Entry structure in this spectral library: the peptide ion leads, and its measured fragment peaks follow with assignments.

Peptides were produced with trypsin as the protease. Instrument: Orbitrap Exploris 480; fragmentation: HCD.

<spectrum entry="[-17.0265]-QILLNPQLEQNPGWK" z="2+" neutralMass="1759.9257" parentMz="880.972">
<mz>101.0702 112.0500 120.0806 129.1015 136.0750 147.1115 183.1113 185.1628 199.1793 226.1159 227.1731 228.1328 230.1131 242.1464 244.0904 245.1292 299.1700 338.2069 339.2051 341.2144 357.1728 359.1889 371.1860 423.2888 451.2832 487.2643 488.2579 584.3726 590.2910 590.7813 598.8070 599.8005 601.2980 655.8187 668.3624 669.3768 710.3384 729.3674 730.3535 736.3809 824.4022 845.3896 858.4084 872.4485 872.9268 873.4279 875.4381 903.4500 927.9398 971.4857 988.5059 999.5358 1010.5156 1024.0261 1081.5212 1109.5791 1138.0841 1178.5929 1179.5891 1180.5925 1196.6027 1202.5879 1310.6287 1311.6287</mz>
<int>7 7 10 17 7 19 9 10 7 19 11 24 27 13 12 8 8 53 16 18 9 11 10 9 16 36 12 7 9 7 45 12 16 10 17 37 13 22 7 7 9 25 23 9 8 9 8 15 10 27 8 8 9 11 19 7 11 7 8 11 100 17 17 20</int>
<ann>"Q immonium" "" "" "y1-H2O" "" "y1" "" "" "internal IL-CO" "internal PQ" "internal IL" "internal LN" "" "internal QL" "" "" "" "b3" "" "internal LLN" "" "" "" "" "b4" "y4" "" "" "y10-NH3 2+" "" "y10 2+" "" "y5" "y11 2+" "" "" "internal PQLEQN" "y6" "" "" "" "" "y7" "prec-NH3 2+" "" "" "" "" "" "y8" "" "" "" "" "y9-H2O" "" "" "y10-H2O" "y10-NH3" "y10-NH3 13C" "y10" "" "y11" "y11 13C"</ann>
</spectrum>
Confidence: 99%

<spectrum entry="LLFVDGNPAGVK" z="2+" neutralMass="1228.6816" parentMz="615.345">
<mz>101.0708 102.0549 104.0526 110.0711 120.0807 129.1021 130.0863 133.0429 136.0755 143.1179 147.1127 155.0814 167.0813 169.1332 171.1490 175.1189 183.1492 185.0923 185.1644 187.1438 191.1174 197.1283 199.1802 200.1027 213.0865 215.1387 216.0983 219.1490 227.1751 233.0956 235.1077 261.0902 263.1026 326.1714 378.1301 414.2710 471.2968 597.2948 606.3439 642.3577 680.3350 697.4618 703.3836 710.3621 742.4061 757.3827 774.4110 781.3811 799.4357 812.4926 831.4410 832.4364 852.4216 856.4527 873.4928 884.4583 899.5237 905.5046 967.4481 970.5662 1003.5198 1013.4758 1033.5702 1046.5847</mz>
<int>16 22 16 12 100 61 21 12 31 11 39 14 13 27 13 25 12 20 17 13 26 32 73 17 20 17 11 22 49 22 43 13 12 13 13 78 13 13 25 19 12 20 12 12 19 62 20 22 12 12 13 17 19 44 15 12 13 14 38 16 66 11 17 14</int>
<ann>"" "" "" "" "F immonium" "y1-H2O" "y1-NH3" "" "" "" "y1" "" "" "" "" "" "" "" "" "" "" "" "a2" "" "" "" "" "" "b2" "" "" "" "" "" "" "" "y5" "" "prec-H2O 2+" "y7" "" "" "" "" "" "y8" "" "" "" "" "" "" "" "b8" "" "" "" "" "" "" "y10" "" "" ""</ann>
</spectrum>
Confidence: 99%

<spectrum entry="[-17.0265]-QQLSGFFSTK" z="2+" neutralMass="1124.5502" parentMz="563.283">
<mz>102.0550 110.0711 120.0807 129.0655 129.1020 136.0755 143.1175 147.1132 157.1338 159.0760 171.1126 173.1281 175.1193 183.1130 187.1081 201.1231 212.1031 217.1342 218.1490 219.1492 223.1074 229.1181 240.0981 240.1343 244.0928 249.1603 254.1501 272.1605 315.1665 335.1932 343.1597 353.1794 355.2081 400.2539 412.1830 421.2269 482.2594 483.2150 484.2514 488.7418 501.2298 543.2811 582.2834 596.3034 613.2927 625.3267 659.8143 673.8503 686.3486 689.3436 695.3734 709.3577 726.3768 730.3906 733.3842 760.3648 773.3760 878.4681 886.4631 889.4384 958.4661 976.4737 1075.5403 1146.5712</mz>
<int>7 10 28 9 15 49 15 13 6 9 29 60 8 8 7 55 6 7 7 12 12 22 24 11 17 8 12 11 12 10 13 9 19 9 6 9 9 12 11 8 6 6 9 19 40 8 13 21 22 7 6 7 45 7 7 9 35 8 9 29 6 100 24 12</int>
<ann>"" "" "F immonium" "" "y1-H2O" "" "" "y1" "" "" "" "" "" "" "" "" "a2" "" "" "" "" "" "b2" "" "" "" "" "" "y5 2+" "y3" "" "b3" "" "" "" "" "y4" "" "" "" "" "" "" "" "" "" "" "" "y6" "" "" "" "" "" "" "" "y7" "" "y8" "" "" "" "" ""</ann>
</spectrum>
Confidence: 99%

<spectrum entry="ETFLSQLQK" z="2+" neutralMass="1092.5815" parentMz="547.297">
<mz>102.0548 104.0527 110.0712 120.0806 129.1021 130.0863 136.0755 140.0704 147.1127 157.1334 173.0922 175.1188 177.1020 183.1488 185.0924 185.1281 191.1175 199.1801 203.1026 213.0866 216.0971 219.1125 231.0967 233.1645 244.1651 258.1445 268.1653 275.1714 286.1754 320.1238 329.1812 342.1432 360.1555 388.2554 444.2222 508.2161 509.2176 510.2144 516.3183 563.2601 586.3224 603.3459 616.4073 622.3000 623.3035 628.3428 629.3448 658.4005 676.3441 693.3414 694.3405 716.4310 742.4310 779.4714 806.4295 807.4266 815.4279 833.4537 863.4975 875.4257 890.4424 908.5081 946.4600 979.5469</mz>
<int>10 18 7 100 22 10 17 9 23 18 7 9 7 6 11 17 11 5 10 20 10 6 7 10 15 7 14 7 4 6 4 7 10 8 5 5 5 5 5 5 4 53 5 4 6 6 6 6 7 7 12 25 6 7 5 12 5 6 21 10 5 10 6 10</int>
<ann>"a1" "" "" "F immonium" "y1-H2O" "y1-NH3" "" "" "y1" "" "" "" "" "" "" "" "" "" "a2" "b2-H2O" "internal SQ" "" "b2" "" "" "y2-NH3" "" "y2" "" "" "internal LSQ" "" "b3-H2O" "y3" "" "" "" "" "y4" "" "y5-NH3" "y5" "" "" "" "" "" "" "" "" "" "y6" "" "" "" "" "" "" "y7" "" "" "" "" ""</ann>
</spectrum>
Confidence: 99%

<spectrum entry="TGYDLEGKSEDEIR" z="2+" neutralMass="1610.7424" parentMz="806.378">
<mz>129.1020 131.0817 136.0755 147.1129 159.0760 175.1189 186.1237 229.1189 242.1495 246.1273 279.0971 288.2024 322.1390 329.1920 336.1197 393.1929 417.2455 419.1526 437.1660 474.2402 505.2292 522.2557 532.2474 546.2905 550.2482 588.2976 591.3228 597.2872 645.8107 647.2735 665.2758 666.2900 675.3299 703.3602 715.4072 727.3433 741.4291 742.4279 755.8522 762.3627 775.3846 784.3633 788.4043 788.8765 789.3977 791.3923 796.9009 797.3679 798.3987 850.3910 890.4559 937.4319 947.4774 1044.4998 1045.4895 1062.5059 1066.4677 1175.5897 1192.5669 1193.5640 1195.5316 1290.6182 1324.5587 1437.6417</mz>
<int>6 2 20 2 6 10 2 2 2 2 3 14 4 2 3 3 3 3 17 2 1 5 2 4 4 8 6 2 12 2 7 2 3 2 4 11 10 100 7 24 2 3 7 2 4 2 3 16 2 3 5 2 27 2 2 28 2 11 2 7 2 10 5 1</int>
<ann>"" "a2" "Y immonium" "" "b2" "y1" "internal GK" "internal DL" "" "" "internal YD" "y2" "b3" "" "internal GYD" "" "y3" "b4-H2O" "b4" "" "" "a5" "" "" "b5" "y10 2+" "" "" "y11 2+" "" "" "" "" "" "" "y12 2+" "" "" "y13 2+" "" "" "" "" "" "" "" "" "prec-H2O 2+" "" "" "" "" "" "y9-H2O" "" "y9" "" "y10" "" "" "" "y11" "b12" "b13"</ann>
</spectrum>
Confidence: 90%
Lower-ranked matches: TGYDLEGKSDEEIR (5%)

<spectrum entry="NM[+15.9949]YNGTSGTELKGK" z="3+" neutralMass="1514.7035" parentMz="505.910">
<mz>101.0707 102.0547 110.0711 129.1021 130.0862 133.0429 136.0755 143.1176 147.1125 170.0921 171.1126 171.1489 173.1281 175.1187 181.0606 183.1489 198.0870 199.1438 201.1225 204.1337 209.1037 215.1389 234.1455 237.1341 262.0850 283.1759 311.1722 336.2036 392.2111 397.7313 406.7342 422.2115 424.5284 445.3127 456.2685 464.2641 473.5532 491.2957 495.2561 496.2610 496.7613 497.2714 520.3273 530.7737 537.7739 546.7809 571.3185 574.3545 582.2441 585.7954 586.2891 594.8015 604.3718 618.7722 619.2795 628.3127 636.2834 674.8165 675.4035 699.4176 724.3390 732.4266 812.4629 819.4272</mz>
<int>6 6 33 46 9 5 24 11 20 5 5 19 5 8 8 7 12 6 5 6 7 6 6 5 10 5 4 16 6 4 100 4 4 5 14 4 6 5 4 6 9 6 4 6 4 9 21 5 12 5 9 5 14 5 5 6 5 5 34 5 13 7 25 9</int>
<ann>"" "E immonium" "" "y1-H2O" "y1-NH3" "" "Y immonium" "" "y1" "" "" "" "" "" "" "" "b2-CH4SO" "" "" "y2" "" "" "" "" "b2" "" "" "" "" "" "" "" "" "y4" "" "" "" "" "" "" "" "" "" "" "y11-NH3 2+" "" "" "y5" "" "" "" "" "" "" "" "" "" "" "y6" "" "" "y7" "" ""</ann>
</spectrum>
Confidence: 99%